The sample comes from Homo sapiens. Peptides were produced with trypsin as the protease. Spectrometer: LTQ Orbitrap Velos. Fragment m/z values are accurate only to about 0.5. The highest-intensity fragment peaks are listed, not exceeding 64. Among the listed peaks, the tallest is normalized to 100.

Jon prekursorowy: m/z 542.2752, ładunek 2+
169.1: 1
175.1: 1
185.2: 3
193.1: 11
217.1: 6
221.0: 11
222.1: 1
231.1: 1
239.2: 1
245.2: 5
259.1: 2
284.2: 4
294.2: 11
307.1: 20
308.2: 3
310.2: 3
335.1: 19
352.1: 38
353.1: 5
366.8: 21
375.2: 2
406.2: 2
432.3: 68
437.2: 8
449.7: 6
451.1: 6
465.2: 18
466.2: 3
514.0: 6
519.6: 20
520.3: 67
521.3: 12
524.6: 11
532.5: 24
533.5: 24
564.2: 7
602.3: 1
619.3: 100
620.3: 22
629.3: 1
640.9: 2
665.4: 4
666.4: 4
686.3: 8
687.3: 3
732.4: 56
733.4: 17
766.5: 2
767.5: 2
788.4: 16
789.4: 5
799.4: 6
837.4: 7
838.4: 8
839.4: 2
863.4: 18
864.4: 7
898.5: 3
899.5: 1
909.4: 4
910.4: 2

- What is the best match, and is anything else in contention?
  GYMIVK(cam)C(cam)R (0.90)

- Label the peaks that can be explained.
  175.1 (y1 +R), 335.1 (y2 +C(cam)), 520.3 (y3 +K(cam)), 619.3 (y4 +V), 310.2 (y4²⁺), 732.4 (y5 +I), 366.8 (y5²⁺), 863.4 (y6 +M), 432.3 (y6²⁺), 221.0 (b2 +GY), 352.1 (b3 +M), 465.2 (b4 +I), 564.2 (b5 +V), 909.4 (b7 +K(cam)C(cam)), 193.1 (a2), 437.2 (a4), 533.5 (precursor-H2O²⁺), 353.1 (b3 13C), 466.2 (b4 13C), 521.3 (y3 13C), 620.3 (y4 13C), 733.4 (y5 13C), 864.4 (y6 13C), 910.4 (b7 13C)

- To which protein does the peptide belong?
  Interferon-induced GTP-binding protein Mx2 (MX2, P20592), residues 321 to 328 (not unique: other genes encoding it, 1).

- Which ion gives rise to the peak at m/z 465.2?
  That's b4 at m/z 465.2, in other words the first 4 residues (GYMI), charge 1+.

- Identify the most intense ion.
  At m/z 619.3 the ion is y4, which denotes the last 4 residues (VKCR), charge 1+.

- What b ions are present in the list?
  b2, b3, b4, b5 and b7.